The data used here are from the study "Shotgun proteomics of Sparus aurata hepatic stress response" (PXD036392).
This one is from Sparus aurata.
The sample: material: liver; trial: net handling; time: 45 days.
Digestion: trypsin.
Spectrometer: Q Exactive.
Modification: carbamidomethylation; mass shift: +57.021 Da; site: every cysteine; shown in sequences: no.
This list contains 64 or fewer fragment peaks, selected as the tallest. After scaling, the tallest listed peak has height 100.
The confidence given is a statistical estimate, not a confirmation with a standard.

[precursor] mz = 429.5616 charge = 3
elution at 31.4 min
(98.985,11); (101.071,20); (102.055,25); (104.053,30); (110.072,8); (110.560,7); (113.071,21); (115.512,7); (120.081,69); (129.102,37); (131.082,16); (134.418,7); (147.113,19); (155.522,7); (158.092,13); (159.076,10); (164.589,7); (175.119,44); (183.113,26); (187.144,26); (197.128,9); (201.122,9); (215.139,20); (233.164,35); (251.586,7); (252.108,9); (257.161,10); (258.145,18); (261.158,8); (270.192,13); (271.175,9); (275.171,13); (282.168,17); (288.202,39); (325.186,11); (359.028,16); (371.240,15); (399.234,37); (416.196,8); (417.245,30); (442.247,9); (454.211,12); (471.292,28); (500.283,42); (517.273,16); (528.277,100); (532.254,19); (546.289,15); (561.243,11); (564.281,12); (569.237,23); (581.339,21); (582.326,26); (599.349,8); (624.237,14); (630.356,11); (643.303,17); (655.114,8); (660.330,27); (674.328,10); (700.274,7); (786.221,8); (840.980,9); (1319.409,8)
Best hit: RLEEVNEELR (0.99)
Calculated monoisotopic mass: 1285.6626 Da
Protein: Ribosome binding protein 1a (RRBP1, A0A671YV38)
Position in protein: 548-557
Fragment annotation:
ion	m/z
y1+	175.119
y2+	288.202
y3+	417.245
y4+	546.289
y5+	660.330
b2+	270.192
b3+	399.234
b4+	528.277
y1-NH3+	158.092
y2-NH3+	271.175
y5-NH3+	643.303
a3+	371.240
a4+	500.283
immonium E	102.055